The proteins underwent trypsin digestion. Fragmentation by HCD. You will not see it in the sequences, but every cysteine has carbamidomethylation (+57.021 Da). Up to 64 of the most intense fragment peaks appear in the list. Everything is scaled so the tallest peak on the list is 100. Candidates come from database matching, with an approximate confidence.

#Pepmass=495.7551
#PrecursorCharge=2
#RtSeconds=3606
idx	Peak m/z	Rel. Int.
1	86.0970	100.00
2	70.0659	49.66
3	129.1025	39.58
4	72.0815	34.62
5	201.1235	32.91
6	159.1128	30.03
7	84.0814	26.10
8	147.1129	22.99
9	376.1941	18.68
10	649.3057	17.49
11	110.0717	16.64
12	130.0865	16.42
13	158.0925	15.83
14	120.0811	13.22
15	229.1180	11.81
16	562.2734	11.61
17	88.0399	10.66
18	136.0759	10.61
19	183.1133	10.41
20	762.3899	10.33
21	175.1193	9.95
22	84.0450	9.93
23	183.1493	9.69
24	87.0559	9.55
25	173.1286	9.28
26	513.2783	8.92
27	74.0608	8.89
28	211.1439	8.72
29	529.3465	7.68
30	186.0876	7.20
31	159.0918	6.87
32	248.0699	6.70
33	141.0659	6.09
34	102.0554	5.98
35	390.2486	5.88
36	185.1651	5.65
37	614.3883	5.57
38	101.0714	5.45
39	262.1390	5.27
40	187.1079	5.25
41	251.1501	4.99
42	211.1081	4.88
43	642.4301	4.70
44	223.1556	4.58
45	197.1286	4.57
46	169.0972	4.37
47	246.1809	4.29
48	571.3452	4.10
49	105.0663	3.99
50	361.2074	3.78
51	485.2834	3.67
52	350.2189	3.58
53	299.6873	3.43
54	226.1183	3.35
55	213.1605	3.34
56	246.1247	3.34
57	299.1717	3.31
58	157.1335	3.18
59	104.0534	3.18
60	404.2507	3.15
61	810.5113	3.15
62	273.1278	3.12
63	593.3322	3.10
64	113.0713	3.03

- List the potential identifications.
  1) EVLSWGSGR (prob. 99%)

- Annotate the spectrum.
  72.0815: immonium V | 84.0450: immonium E-18 | 86.0970: immonium L/I | 102.0554: a1 | 158.0925: y1-17 | 159.0918: immonium W | 175.1193: y1 | 201.1235: a2 | 211.1081: b2-18 | 229.1180: b2 | 273.1278: y5-17^2 | 376.1941: y4 | 562.2734: y5 | 649.3057: y6 | 762.3899: y7

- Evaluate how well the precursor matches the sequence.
  Calculated m/z 495.7538 implies an error of +2.6 ppm.

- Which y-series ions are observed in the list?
  y1, y4, y5, y6 and y7.